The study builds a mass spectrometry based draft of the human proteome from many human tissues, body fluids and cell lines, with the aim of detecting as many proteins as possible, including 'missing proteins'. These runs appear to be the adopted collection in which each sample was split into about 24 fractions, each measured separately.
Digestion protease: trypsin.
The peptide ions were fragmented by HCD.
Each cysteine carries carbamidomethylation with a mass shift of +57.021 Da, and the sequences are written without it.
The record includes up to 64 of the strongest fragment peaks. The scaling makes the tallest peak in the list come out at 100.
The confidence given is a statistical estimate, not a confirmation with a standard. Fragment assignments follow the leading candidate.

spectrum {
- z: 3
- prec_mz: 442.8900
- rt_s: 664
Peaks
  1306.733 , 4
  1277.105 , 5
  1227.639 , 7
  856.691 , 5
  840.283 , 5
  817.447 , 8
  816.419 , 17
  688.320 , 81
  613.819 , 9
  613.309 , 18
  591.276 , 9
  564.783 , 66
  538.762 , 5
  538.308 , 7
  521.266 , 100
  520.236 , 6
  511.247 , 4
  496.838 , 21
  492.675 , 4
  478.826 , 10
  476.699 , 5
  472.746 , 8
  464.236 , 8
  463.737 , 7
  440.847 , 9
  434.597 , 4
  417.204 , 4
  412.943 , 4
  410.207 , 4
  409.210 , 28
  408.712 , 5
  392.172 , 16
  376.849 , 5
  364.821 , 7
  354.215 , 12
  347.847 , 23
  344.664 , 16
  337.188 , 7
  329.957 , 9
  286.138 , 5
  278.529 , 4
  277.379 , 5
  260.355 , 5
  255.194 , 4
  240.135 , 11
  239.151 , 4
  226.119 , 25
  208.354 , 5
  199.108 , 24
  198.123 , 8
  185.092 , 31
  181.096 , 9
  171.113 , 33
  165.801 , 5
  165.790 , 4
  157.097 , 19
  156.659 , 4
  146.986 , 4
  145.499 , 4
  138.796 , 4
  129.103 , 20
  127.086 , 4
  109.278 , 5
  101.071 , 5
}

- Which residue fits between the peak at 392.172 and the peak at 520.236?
  gap=128.064; residue=glutamine (Q); residue mass=128.059

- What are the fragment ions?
  392.172 (y3 +GCR); 520.236 (y4 +Q); 591.276 (y5 +A); 688.320 (y6 +P); 344.664 (y6++); 816.419 (y7 +K); 408.712 (y7++); 472.746 (y8++ +Q); 521.266 (y9++ +P); 347.847 (y9+++); 564.783 (y10++ +S); 613.309 (y11++ +P); 409.210 (y11+++); 199.108 (b2 +TP); 286.138 (b3 +S); 511.247 (b5 +PQ); 181.096 (b2-H2O); 171.113 (a2); 157.097 (PS-CO internal); 185.092 (PS internal); 198.123 (PQ-CO internal); 226.119 (PQ internal); 354.215 (PQK internal); 410.207 (PSPQ internal); 101.071 (imm. Q)

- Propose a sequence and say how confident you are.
  TPSPQKPAQGCR - secure